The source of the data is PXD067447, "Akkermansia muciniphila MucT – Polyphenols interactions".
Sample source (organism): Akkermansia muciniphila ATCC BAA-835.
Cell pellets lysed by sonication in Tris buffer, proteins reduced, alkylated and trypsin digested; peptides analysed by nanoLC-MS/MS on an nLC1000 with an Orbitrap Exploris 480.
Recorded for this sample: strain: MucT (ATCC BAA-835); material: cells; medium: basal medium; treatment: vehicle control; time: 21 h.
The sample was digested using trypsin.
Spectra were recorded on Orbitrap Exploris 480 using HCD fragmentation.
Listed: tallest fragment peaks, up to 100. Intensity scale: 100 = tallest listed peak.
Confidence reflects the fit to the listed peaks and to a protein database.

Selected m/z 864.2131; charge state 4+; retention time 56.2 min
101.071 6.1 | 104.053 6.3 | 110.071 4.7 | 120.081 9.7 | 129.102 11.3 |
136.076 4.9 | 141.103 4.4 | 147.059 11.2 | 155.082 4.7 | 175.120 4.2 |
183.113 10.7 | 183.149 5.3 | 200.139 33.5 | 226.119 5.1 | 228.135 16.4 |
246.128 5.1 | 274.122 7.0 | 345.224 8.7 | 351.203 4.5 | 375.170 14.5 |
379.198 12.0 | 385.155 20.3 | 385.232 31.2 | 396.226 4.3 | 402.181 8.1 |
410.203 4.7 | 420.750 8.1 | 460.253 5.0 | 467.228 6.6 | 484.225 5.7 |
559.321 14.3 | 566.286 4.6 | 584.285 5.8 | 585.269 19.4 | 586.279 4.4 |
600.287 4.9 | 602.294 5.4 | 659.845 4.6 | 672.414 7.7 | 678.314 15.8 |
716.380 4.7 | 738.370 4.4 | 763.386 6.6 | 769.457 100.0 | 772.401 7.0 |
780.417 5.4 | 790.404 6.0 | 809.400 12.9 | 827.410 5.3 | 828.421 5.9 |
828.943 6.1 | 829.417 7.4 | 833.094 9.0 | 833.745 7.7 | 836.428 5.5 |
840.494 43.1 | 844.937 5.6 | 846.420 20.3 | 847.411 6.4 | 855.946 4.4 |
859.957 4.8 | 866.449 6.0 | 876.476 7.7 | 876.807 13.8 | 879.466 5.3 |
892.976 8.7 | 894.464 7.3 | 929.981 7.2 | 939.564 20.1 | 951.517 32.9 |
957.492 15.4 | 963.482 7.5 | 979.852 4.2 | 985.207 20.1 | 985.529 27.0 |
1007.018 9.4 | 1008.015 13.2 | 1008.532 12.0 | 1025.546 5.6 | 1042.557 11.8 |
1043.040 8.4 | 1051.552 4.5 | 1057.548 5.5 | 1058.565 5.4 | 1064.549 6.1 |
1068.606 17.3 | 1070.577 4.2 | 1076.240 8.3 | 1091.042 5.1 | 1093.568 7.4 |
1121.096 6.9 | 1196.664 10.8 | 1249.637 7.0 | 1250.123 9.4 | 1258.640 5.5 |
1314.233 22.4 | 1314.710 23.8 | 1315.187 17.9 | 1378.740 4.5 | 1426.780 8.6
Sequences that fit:
1) QVC[Propionamide]VTPGAPGFEDKIRDFIIQEVAPLVDAVR (prob. 90%)
Modifications: propionamide on C3 | Precursor error: +3.1 ppm | Explained intensity: 52% | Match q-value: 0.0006 | Order taken from the database: Q1-V2, P6-A8, P9-I20, P25-L26, A29-V30
Peaks accounted for:
769.457,y7
840.494,y8
200.139,a2
951.517,y26 3+
385.232,y7 2+
385.155,b3-NH3
939.564,y9
985.207,y27 3+
585.269,b5-NH3
1068.606,y10
228.135,b2
375.170,internal C[Propionamide]VT
559.321,y5
876.807,y23 3+ isotope
809.400,b8-H2O
1196.664,y11
120.081,immonium F
345.224,y3
1426.780,y26 2+
1076.240,y29 3+
420.750,y8 2+
402.181,b3
876.476,y23 3+
963.482,b10-H2O
1249.637,b22-NH3 2+
274.122,internal VC[Propionamide]
101.071,a1
584.285,b5-H2O
484.225,b4-NH3
602.294,b5
827.410,b8
246.128,internal VC[Propionamide]-CO
226.119,internal PGA
460.253,y4
859.957,prec-NH3 4+
155.082,internal PG
175.120,y1